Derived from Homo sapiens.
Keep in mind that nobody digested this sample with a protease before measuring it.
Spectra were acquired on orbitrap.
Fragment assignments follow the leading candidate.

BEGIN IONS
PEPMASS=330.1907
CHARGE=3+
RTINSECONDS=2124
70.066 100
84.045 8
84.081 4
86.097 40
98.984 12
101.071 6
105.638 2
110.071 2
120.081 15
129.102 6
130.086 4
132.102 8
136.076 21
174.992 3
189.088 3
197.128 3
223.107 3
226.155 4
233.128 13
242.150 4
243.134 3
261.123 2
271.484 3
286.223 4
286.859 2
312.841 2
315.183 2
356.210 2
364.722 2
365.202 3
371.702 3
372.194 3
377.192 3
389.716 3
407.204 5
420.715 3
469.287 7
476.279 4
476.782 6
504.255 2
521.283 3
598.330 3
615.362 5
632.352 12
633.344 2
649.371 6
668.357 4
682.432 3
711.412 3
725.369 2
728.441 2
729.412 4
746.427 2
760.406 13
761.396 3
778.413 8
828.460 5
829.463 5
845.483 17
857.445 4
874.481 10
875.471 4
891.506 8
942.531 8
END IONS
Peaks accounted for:
70.07 Imm-P
84.05 Imm-Q-17
84.08 Imm-K-17
86.10 Imm-L/I
101.07 Imm-Q
132.10 y1
136.08 Imm-Y
226.16 PK internal
233.13 a2
242.15 y2-18
243.13 y2-17
261.12 b2
356.21 y6-17^2
364.72 y6^2
365.20 b6^2
407.20 YSR internal
469.29 SRPK internal
504.26 b4
711.41 y6-17
728.44 y6
729.41 b6
874.48 y7-17
891.51 y7
Ranking:
1. PYSRPKQL [0.99]
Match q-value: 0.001; Species: Homo sapiens; Neutral mass: 987.550 Da